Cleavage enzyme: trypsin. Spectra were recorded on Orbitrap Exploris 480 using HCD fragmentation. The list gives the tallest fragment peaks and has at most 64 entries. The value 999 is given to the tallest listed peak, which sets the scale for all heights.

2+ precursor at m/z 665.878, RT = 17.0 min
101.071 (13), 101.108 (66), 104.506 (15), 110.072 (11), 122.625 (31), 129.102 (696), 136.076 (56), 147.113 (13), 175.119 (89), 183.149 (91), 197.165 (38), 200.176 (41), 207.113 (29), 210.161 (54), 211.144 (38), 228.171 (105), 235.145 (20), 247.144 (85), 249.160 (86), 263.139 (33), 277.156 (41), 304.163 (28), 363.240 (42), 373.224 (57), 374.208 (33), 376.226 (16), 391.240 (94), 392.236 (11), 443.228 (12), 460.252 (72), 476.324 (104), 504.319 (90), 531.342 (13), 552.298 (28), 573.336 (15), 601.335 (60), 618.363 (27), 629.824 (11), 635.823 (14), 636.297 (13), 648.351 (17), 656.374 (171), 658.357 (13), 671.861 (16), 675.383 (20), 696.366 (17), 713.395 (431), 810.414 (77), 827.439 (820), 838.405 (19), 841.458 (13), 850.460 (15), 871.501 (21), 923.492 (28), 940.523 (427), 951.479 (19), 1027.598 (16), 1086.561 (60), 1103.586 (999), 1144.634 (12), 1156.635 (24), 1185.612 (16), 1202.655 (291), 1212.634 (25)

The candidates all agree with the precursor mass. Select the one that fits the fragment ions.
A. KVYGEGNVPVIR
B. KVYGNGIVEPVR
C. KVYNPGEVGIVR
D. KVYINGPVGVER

The peptide is KVYINGPVGVER (D). b and y ions matched: 8 for A, 8 for B, 8 for C and 17 for D.

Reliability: firm
Ions assigned: 101.108 a1 | 136.076 Y immonium | 175.119 y1 | 200.176 a2 | 210.161 b2-H2O | 211.144 b2-NH3 | 228.171 b2 | 235.145 internal-VY-CO | 249.160 internal-YI-CO | 263.139 internal-VY | 277.156 internal-YI | 304.163 y2 | 363.240 a3 | 373.224 b3-H2O | 374.208 b3-NH3 | 376.226 internal-VYI | 443.228 y4-NH3 | 460.252 y4 | 476.324 a4 | 504.319 b4 | 552.298 y10++ | 601.335 b5-NH3 | 618.363 b5 | 656.374 y6 | 658.357 b6-NH3 | 675.383 b6 | 696.366 y7-NH3 | 713.395 y7 | 810.414 y8-NH3 | 827.439 y8 | 871.501 b8 | 923.492 y9-NH3 | 940.523 y9 | 1027.598 b10 | 1086.561 y10-NH3 | 1103.586 y10 | 1156.635 b11 | 1202.655 y11